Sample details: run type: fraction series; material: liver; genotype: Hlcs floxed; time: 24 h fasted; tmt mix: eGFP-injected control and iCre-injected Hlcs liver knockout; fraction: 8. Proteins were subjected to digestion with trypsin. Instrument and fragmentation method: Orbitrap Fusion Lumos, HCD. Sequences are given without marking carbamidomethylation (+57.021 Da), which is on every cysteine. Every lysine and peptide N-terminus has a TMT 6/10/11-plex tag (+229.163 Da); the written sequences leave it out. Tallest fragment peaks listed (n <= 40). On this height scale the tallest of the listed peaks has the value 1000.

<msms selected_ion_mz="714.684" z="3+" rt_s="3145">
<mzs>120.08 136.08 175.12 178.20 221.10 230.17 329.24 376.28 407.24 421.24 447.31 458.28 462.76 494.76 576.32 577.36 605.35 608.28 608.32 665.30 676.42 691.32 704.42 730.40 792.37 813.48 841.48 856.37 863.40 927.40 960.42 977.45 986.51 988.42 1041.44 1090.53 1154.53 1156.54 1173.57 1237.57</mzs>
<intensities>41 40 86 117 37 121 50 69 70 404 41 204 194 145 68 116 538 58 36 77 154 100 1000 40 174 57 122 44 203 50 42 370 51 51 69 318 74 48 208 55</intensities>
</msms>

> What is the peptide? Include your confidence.
VEFVHM(ox)LNATM(ox)CATTR
Estimated probability: 99%
Competing matches: -

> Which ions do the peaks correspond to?
120.08 [imm F]; 175.12 [y1]; 230.17 [intact tag]; 329.24 [b1]; 421.24 [b5^2]; 458.28 [b2]; 494.76 [b6^2]; 577.36 [a3]; 605.35 [b3]; 608.28 [y5]; 608.32 [b8^2]; 676.42 [a4]; 691.32 [y6-CH4SO]; 704.42 [b4]; 792.37 [y7-CH4SO]; 813.48 [a5]; 841.48 [b5]; 856.37 [y7]; 863.40 [y8-CH4SO]; 927.40 [y8]; 977.45 [y9-CH4SO]; 1041.44 [y9]; 1090.53 [y10-CH4SO]; 1154.53 [y10]; 1237.57 [y11-CH4SO]

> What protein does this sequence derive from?
Serine--tRNA ligase, cytoplasmic (Sars1, P26638), residues 420 to 435.

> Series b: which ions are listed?
b1, b2, b3, b4, b5, b6 and b8.

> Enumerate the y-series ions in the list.
y1, y5, y7, y8, y9 and y10.